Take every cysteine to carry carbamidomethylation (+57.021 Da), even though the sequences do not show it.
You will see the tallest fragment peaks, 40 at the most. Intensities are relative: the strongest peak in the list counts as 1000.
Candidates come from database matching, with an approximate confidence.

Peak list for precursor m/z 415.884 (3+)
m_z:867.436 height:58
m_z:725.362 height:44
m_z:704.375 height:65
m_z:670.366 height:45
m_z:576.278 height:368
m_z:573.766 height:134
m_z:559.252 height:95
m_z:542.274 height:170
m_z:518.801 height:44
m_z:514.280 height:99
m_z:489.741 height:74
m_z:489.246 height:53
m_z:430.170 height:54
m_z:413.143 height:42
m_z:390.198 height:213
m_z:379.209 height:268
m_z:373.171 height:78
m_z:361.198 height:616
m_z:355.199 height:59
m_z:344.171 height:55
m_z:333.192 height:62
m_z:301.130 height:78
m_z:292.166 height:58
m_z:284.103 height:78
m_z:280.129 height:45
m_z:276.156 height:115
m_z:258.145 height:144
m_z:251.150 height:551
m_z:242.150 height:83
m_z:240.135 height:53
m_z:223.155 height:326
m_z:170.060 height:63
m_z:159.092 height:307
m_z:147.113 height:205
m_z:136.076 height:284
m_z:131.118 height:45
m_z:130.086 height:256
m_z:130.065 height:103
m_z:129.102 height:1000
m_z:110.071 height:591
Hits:
- HLQYKWNEK (confidence 99%)
PTMs: none | Observed mass: 1244.630 Da | Residues the ladder does not order: H1-L2
Fragment annotation: immonium H 110.071, y1-H2O 129.102, y1-NH3 130.086, immonium Y 136.076, y1 147.113, immonium W 159.092, a2 223.155, LQ internal 242.150, b2 251.150, y2-H2O 258.145, y2 276.156, y4-NH3 2+ 280.129, YK internal 292.166, WN internal 301.130, b3-H2O 361.198, y3-NH3 373.171, b3 379.209, y3 390.198, WNE internal 430.170, y7-H2O 2+ 489.246, y7-NH3 2+ 489.741, a4 514.280, b4 542.274, y4-NH3 559.252, y4 576.278, b5 670.366, y5 704.375, y6 867.436

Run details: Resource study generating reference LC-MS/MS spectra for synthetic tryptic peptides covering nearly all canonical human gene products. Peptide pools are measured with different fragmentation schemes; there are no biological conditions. Conditions of this sample: run type: standard. The fragmentation method was HCD. No biological sample was used; the peptides were synthesised.